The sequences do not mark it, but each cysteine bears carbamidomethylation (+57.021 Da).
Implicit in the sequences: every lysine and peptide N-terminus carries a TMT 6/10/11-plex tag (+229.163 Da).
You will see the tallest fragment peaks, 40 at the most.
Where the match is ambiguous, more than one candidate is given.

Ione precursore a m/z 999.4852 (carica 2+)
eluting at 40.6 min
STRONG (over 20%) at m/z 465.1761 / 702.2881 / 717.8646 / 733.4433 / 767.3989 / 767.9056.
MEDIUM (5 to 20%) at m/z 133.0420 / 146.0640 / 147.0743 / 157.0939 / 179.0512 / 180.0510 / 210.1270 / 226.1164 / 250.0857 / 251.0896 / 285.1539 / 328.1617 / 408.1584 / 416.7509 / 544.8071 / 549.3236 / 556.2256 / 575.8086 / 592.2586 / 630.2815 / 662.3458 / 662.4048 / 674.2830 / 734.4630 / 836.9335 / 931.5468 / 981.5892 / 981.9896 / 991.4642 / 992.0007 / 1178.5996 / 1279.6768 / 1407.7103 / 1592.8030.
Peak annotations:
179.0512 → y1 +C
250.0857 → y2 +A
408.1584 → y4 +SA
465.1761 → y5 +G
549.3236 → b3 +FTA
662.4048 → b4 +L
733.4433 → b5 +A
931.5468 → b7 +PT
1178.5996 → b9 +CS
674.2830 → y7-H2O
285.1539 → int. QVG
702.2881 → int. PTCSQQ
133.0420 → imm C(cam)
Best hit: FTALAPTCSQQVGSAAC (0.99)
PTMs: only the fixed ones
Molecular formula: C81[13C]4H137N22[15N]O28S2
Monoisotopic mass: 1996.9549 Da
Matched intensity: 46%
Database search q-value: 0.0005
Measured neutral mass: 1996.956 Da

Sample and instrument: Experimental condition: organism: Haematococcus pluvialis; material: extracellular vesicles from culture medium; treatment: high light (350 µmol/m2/s) and sodium acetate (45 mM) stress; extract: exosome protein extraction kit, tryptic peptides; method: TMT labelling, HPLC fractionation, LC-MS/MS. Proteins were subjected to digestion with trypsin.